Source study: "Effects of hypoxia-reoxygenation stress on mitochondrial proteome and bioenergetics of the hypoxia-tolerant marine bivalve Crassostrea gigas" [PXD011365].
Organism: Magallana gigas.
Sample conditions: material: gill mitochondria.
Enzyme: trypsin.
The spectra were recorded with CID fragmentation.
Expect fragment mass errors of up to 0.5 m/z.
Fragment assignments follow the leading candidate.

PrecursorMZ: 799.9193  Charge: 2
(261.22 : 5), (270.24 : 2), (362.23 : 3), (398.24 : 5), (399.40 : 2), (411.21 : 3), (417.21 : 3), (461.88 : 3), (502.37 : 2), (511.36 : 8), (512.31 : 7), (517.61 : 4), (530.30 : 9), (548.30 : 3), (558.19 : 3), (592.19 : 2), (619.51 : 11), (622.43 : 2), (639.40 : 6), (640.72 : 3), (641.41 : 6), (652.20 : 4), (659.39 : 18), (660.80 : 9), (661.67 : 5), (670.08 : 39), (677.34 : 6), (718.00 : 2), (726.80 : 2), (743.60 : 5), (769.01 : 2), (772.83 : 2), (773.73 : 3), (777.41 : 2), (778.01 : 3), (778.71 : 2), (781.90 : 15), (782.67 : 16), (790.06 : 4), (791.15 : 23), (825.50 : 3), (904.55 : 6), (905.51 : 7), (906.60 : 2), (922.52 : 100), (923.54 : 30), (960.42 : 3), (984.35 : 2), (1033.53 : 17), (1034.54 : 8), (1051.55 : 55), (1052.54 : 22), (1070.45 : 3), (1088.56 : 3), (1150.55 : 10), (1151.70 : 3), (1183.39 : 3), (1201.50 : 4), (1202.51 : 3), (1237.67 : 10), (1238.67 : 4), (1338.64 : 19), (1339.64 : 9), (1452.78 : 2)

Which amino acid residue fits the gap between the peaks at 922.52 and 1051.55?
Subtraction gives 129.03, which matches the residue mass of glutamate (E) (129.04).

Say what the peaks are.
mz,ion
398.24,y(3)
511.36,y(4)
639.40,y(5)
825.50,y(6)
922.52,y(7)
461.88,y(7)^2
1051.55,y(8)
1150.55,y(9)
1237.67,y(10)
619.51,y(10)^2
743.60,y(12)^2
362.23,b(3)
548.30,b(5)
677.34,b(6)
960.42,b(8)
1088.56,b(9)
1201.50,b(10)
1452.78,b(12)
622.43,y(5)-17
904.55,y(7)-18
905.51,y(7)-17
1033.53,y(8)-18
530.30,b(5)-18
659.39,b(6)-18
1070.45,b(9)-18
660.80,y(11)-18^2 or b(11)-18^2
670.08,y(11)^2 or b(11)^2
1338.64,y(11) or b(11)
791.15,parent-18^2
399.40,y(3) 13C
906.60,y(7)-17 13C
923.54,y(7) 13C
1052.54,y(8) 13C
1151.70,y(9) 13C
1202.51,b(10) 13C
1238.67,y(10) 13C

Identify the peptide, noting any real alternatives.
1) LFTSVEPWQLHNK - 0.99

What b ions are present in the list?
b3, b5, b6, b8, b9, b10 and b12.

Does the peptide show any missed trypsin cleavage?
Missed cleavages: none.

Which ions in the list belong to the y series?
y3, y4, y5, y6, y7, y8, y9, y10 and y12.